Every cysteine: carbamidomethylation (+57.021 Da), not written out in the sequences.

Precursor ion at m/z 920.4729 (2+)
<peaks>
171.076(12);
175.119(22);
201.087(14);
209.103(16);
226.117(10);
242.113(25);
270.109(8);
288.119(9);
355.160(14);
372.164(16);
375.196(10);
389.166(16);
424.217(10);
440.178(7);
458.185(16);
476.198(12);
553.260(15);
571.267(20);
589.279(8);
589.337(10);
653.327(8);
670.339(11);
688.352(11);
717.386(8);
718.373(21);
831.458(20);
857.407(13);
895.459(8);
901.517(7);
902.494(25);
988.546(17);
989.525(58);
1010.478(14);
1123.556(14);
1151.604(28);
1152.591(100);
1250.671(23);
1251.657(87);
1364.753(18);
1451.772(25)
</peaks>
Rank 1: STAESIVYSALETLAQ(+0.98)R
Certainty: 98%
Other candidates: none
Formula: C79H130N20O30
Error: +2.8 ppm
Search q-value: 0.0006
Peak assignments:
<peaks>
171.076(12) (b2-H2O);
175.119(22) (y1);
201.087(14) (int. AE);
209.103(16) (?);
226.117(10) (?);
242.113(25) (b3-H2O);
270.109(8) (int. AES-H2O);
288.119(9) (int. AES);
355.160(14) (?);
372.164(16) (?);
375.196(10) (y3);
389.166(16) (b4);
424.217(10) (?);
440.178(7) (?);
458.185(16) (b5-H2O);
476.198(12) (b5);
553.260(15) (?);
571.267(20) (b6-H2O);
589.279(8) (b6);
589.337(10) (?);
653.327(8) (?);
670.339(11) (b7-H2O);
688.352(11) (b7);
717.386(8) (y13-H2O²⁺);
718.373(21) (y6);
831.458(20) (y7);
857.407(13) (?);
895.459(8) (?);
901.517(7) (?);
902.494(25) (y8);
988.546(17) (?);
989.525(58) (y9);
1010.478(14) (?);
1123.556(14) (?);
1151.604(28) (?);
1152.591(100) (y10);
1250.671(23) (?);
1251.657(87) (y11);
1364.753(18) (y12);
1451.772(25) (y13)
</peaks>

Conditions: Experimental condition: method: data-dependent acquisition. Proteolysis was carried out with trypsin. Frag. method: HCD.